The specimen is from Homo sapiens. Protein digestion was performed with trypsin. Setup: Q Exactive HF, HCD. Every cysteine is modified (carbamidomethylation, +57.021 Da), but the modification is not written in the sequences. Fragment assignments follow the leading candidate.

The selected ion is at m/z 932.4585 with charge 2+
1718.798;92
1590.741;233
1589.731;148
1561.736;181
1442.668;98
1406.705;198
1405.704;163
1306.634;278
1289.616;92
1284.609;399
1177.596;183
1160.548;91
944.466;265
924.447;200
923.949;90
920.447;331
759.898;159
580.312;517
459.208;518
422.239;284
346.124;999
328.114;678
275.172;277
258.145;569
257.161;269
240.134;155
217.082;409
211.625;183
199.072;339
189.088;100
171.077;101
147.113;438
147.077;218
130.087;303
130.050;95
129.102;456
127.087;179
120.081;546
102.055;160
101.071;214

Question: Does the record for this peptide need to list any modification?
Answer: No, there is none to report.

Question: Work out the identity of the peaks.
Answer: 147.113 y1 +K; 275.172 y2 +Q; 422.239 y3 +F; 580.312 y5 +GT; 920.447 y9; 1177.596 y11 +TR; 1306.634 y12 +E; 1405.704 y13 +V; 759.898 y14++ +L; 217.082 b2 +DT; 346.124 b3 +E; 459.208 b4 +L; 944.466 b8; 1284.609 b12; 1442.668 b14 +GT; 1589.731 b15 +F; 129.102 y1-H2O; 130.087 y1-NH3; 257.161 y2-H2O; 258.145 y2-NH3; 1289.616 y12-NH3; 199.072 b2-H2O; 328.114 b3-H2O; 189.088 a2; 923.949 parent-NH3++; 101.071 Q immonium; 102.055 E immonium; 120.081 F immonium; 1406.705 y13 iso1; 1590.741 b15 iso1

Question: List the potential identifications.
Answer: DTELVETRPAGDGTFQK
Certainty: confident, 99%

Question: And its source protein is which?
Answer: HLA class I histocompatibility antigen, A alpha chain (HLA-A, P04439), residues 251 to 267; the same sequence is also encoded elsewhere (other genes: 4).

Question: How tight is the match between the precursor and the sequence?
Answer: That is an error of +0.8 ppm, since the calculated m/z is 932.4578.

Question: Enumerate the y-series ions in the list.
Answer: y1, y2, y3, y5, y9, y11, y12, y13 and y14.

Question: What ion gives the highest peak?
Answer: The peak at m/z 346.124 is b3: the first 3 residues (DTE), charge 1+.